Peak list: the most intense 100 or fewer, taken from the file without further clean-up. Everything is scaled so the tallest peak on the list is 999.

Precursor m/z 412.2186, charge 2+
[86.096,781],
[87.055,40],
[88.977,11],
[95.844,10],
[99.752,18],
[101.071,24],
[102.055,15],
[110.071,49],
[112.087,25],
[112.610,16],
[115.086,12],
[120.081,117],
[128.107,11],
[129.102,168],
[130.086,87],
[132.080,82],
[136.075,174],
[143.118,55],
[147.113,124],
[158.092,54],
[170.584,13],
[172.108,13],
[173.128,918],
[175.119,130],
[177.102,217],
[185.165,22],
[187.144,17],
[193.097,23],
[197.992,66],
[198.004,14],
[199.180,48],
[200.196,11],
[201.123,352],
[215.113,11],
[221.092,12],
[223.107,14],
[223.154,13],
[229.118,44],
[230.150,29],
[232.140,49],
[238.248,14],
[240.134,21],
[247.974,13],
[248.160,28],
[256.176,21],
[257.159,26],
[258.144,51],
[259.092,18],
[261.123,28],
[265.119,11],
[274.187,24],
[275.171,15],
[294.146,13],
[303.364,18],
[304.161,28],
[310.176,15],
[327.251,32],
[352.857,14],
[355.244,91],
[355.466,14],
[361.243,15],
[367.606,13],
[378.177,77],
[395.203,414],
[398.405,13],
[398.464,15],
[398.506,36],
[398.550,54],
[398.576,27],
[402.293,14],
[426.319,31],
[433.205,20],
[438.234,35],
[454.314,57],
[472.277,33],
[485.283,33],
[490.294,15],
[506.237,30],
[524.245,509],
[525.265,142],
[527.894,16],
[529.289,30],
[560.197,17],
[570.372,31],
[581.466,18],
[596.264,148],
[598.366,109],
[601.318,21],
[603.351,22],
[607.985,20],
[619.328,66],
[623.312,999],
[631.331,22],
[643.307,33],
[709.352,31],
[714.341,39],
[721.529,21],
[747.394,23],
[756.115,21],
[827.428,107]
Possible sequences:
* SLVEYGR, 98%
Mods: none | Theoretical neutral mass: 822.4236 Da | Precursor error: -1.1 ppm | Share of listed intensity explained: 60% | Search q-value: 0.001 | Neutral mass: 822.423 Da | Order taken from the database: S1-L2
Fragment assignments: 86.096 (imm. L/I) | 102.055 (imm. E) | 112.087 (imm. R-NH3) | 136.075 (imm. Y) | 158.092 (y1-NH3) | 173.128 (a2) | 175.119 (y1) | 193.097 (internal YG-CO) | 201.123 (b2) | 215.113 (y2-NH3) | 221.092 (internal YG) | 229.118 (internal VE) | 232.140 (y2) | 378.177 (y3-NH3) | 395.203 (y3) | 506.237 (y4-H2O) | 524.245 (y4) | 623.312 (y5)
Apparently also in the isolation window: RVVVSGISYQK (3+), giving 147.113 (y1) | 256.176 (b2) | 275.171 (y2) | 355.244 (b3) | 438.234 (y3) | 454.314 (b4) | 525.265 (y4) | 598.366 (b6)

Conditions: The sample comes from Schistosoma mansoni. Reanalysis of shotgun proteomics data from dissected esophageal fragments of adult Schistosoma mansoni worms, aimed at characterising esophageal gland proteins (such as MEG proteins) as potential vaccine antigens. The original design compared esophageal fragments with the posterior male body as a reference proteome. Sample details: material: esophageal fragment of adult worm; time: adult, 45 days after mouse infection. The peptides result from digestion with trypsin. Tandem mass spectra were obtained on Q Exactive HF.